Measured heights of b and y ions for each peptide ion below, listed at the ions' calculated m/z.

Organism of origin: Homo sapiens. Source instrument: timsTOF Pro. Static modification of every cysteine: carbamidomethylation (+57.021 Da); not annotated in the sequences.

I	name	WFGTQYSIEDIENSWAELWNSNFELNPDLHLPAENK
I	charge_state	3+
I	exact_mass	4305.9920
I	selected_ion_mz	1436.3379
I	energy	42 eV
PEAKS
  558.288/62 <y5>
  620.283/70 <b5>
  745.386/100 <y13++>
  870.378/60 <b7>
  983.462/40 <b8>
  1226.101/76 <y21++>
  1340.616/26 <b11>
  1469.658/42 <b12>

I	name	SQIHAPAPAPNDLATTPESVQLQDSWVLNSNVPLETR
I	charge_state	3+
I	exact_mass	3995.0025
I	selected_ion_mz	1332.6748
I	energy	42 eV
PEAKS
  615.346/81 <y5>
  714.414/57 <y6>
  1142.616/46 <y10>
  1206.114/100 <y21++>
  1584.783/52 <b30++>
  1585.797/11 <b16>

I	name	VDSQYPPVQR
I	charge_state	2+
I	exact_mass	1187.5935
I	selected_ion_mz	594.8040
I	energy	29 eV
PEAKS
  430.193/100 <b4>
  596.352/77 <y5>
  690.309/50 <b6>
  759.415/29 <y6>
  1089.532/35 <y9>

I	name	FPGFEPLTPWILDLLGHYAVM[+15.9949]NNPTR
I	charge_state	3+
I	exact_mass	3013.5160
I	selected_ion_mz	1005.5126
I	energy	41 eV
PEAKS
  373.219/55 <y3>
  449.218/37 <b4>
  578.261/100 <b5>
  694.841/41 <y12++>
  847.409/42 <y7>
  889.445/38 <b8>
  1081.510/87 <y9>
  1283.660/10 <y22++>